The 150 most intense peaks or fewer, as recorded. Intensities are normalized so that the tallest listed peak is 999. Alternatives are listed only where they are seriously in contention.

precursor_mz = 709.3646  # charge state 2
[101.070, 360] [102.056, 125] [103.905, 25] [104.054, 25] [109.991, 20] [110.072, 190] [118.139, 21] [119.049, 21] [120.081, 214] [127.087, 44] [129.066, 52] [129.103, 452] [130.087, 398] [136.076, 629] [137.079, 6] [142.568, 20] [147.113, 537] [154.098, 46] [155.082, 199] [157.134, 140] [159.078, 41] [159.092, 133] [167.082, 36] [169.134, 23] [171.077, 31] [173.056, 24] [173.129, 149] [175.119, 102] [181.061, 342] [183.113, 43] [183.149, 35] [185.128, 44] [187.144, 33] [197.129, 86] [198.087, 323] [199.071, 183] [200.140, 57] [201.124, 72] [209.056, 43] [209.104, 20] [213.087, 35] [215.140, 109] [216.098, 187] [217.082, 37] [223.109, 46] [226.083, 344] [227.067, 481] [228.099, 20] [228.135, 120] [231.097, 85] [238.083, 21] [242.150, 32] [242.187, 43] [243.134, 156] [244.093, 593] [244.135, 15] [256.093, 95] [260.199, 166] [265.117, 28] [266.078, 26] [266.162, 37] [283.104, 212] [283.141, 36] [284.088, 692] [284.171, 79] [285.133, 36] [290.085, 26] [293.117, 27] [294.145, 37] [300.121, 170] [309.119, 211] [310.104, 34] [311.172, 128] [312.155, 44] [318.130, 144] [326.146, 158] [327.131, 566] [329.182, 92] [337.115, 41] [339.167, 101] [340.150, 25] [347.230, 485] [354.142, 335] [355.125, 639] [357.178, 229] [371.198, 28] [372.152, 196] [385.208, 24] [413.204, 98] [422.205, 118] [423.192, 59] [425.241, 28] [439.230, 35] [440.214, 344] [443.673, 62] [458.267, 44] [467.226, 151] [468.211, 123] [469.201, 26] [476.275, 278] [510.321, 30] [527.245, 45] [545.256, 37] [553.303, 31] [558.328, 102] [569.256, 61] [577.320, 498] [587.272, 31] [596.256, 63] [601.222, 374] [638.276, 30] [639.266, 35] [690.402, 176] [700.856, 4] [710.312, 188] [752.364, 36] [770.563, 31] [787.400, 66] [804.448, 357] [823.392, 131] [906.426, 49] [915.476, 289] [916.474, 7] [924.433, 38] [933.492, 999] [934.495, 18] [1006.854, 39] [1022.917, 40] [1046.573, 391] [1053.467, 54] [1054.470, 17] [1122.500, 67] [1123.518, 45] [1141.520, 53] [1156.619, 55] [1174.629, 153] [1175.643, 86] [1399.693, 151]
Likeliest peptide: QDGAIENLTESIK
ID confidence: 0.99
Calculated monoisotopic mass: 1416.7096 Da | Mass error: +3.5 ppm | Share of listed intensity explained: 64% | Bond coverage: 10 of 12 | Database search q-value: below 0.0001
Ion assignments:
y1 147.113
y2 260.199
y3 347.230
y4 476.275
y5 577.320
y6 690.402
y7 804.448
y8 933.492
y9 1046.573
y11 1174.629
b2 244.093
b4 372.152
y1-H2O 129.103
y1-NH3 130.087
y2-H2O 242.187
y8-H2O 915.476
y11-H2O 1156.619
b2-H2O 226.083
b2-NH3 227.067
b3-H2O 283.104
b3-NH3 284.088
b4-H2O 354.142
b4-NH3 355.125
b5-H2O 467.226
b5-NH3 468.211
b8-H2O 823.392
a1 101.070
a2 216.098
parent-NH3^2+ 700.856
GA internal 129.066
AI-CO internal 157.134
DG internal 173.056
SI-CO internal 173.129
SI-H2O internal 183.113
AI internal 185.128
LT-CO internal 187.144
LT-H2O internal 197.129
ES-H2O internal 199.071
NL-CO internal 200.140
SI internal 201.124
TE-H2O internal 213.087
LT internal 215.140
ES internal 217.082
NL internal 228.135
TE internal 231.097
GAI internal 242.150
IE internal 243.134
TES-H2O internal 300.121
NLT-H2O internal 311.172
TES internal 318.130
NLT internal 329.182
IEN-H2O internal 339.167
IEN internal 357.178
E immonium 102.056
IE internal 13C 244.135
y8-H2O 13C 916.474
y8 13C 934.495

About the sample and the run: Sample details: material: cell pellet. Digestion protease: trypsin. What were the spectra measured on? Q Exactive.